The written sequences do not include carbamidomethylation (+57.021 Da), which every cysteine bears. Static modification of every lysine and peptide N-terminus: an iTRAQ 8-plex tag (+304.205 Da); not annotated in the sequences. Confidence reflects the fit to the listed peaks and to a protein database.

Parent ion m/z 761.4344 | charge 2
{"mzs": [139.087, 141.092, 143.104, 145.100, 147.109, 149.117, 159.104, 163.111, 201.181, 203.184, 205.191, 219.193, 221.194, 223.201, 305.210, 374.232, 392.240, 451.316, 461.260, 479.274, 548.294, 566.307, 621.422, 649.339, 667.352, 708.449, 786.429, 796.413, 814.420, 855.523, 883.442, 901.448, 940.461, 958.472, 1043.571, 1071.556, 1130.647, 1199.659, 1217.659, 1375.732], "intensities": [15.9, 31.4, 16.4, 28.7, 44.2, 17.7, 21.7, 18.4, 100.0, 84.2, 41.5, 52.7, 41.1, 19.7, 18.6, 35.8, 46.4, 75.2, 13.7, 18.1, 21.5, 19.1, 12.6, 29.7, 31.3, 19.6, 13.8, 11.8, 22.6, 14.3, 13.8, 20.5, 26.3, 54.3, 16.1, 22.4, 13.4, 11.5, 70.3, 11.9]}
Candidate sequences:
1) SSSTFSGIK: 0.99
PTMs: only the fixed ones | Error: -7.7 ppm | Backbone bonds with an ion: 8 of 8 | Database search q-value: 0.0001 | Protein: Cohesin subunit SA (STAG2, A0A452G2U5) | Protein's organism: Capra hircus | Stretches of unproven order: none
Annotated peaks: y1 451.316, y3 621.422, y4 708.449, y5 855.523, y8 1130.647, b1 392.240, b2 479.274, b3 566.307, b4 667.352, b5 814.420, b6 901.448, b7 958.472, b8 1071.556, b2-H2O 461.260, b3-H2O 548.294, b4-H2O 649.339, b5-H2O 796.413, b6-H2O 883.442, b7-H2O 940.461, a5 786.429, tag ion 305.210

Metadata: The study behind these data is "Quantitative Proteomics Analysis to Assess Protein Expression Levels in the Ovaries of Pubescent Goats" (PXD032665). Sample source (organism): Capra hircus. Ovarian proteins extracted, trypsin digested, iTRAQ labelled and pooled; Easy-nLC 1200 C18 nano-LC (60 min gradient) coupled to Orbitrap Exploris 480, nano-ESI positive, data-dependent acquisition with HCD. The sample: strain: Anhui white goat; material: ovary; itraq mix: prepubertal and pubertal ovaries. The enzyme used for digestion was trypsin.